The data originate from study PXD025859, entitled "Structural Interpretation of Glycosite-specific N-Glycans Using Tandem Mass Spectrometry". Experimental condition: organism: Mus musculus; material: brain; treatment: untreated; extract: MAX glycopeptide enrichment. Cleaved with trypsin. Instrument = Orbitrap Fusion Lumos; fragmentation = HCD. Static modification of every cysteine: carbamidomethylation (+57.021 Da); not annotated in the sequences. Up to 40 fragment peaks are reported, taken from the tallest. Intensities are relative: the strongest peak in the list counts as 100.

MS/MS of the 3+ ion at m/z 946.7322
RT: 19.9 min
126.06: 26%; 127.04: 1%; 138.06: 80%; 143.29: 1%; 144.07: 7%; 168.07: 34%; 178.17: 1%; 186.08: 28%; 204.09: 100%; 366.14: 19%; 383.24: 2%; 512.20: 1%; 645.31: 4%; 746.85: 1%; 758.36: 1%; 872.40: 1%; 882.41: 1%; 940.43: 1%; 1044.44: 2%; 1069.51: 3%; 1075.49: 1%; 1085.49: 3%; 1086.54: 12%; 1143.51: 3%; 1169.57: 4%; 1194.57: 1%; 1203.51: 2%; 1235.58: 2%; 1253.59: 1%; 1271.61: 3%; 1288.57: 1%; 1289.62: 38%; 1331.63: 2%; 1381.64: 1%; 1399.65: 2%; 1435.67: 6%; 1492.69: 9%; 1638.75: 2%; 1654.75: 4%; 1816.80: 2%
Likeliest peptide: TLNCSGAHVK, glycosylated (about 1752 Da of glycan, composition uncertain)
Chance of being right: 0.90
Other candidates: none close
Marked peaks: 204.09 (oxonium HexNAc) | 138.06 (oxonium HexNAc fragment) | 1289.62 (Y1) | 168.07 (oxonium HexNAc-2H2O) | 186.08 (oxonium HexNAc-H2O) | 366.14 (oxonium HexHexNAc) | 1086.54 (Y0) | 1492.69 (Y2) | 144.07 (oxonium HexNAc fragment) | 1654.75 (Y3) | 645.31 (Y1(2+)) | 1816.80 (Y4) | 383.24 (y_3) | 758.36 (y_7) | 940.43 (b_9) | 872.40 (y_8) | 746.85 (Y2(2+))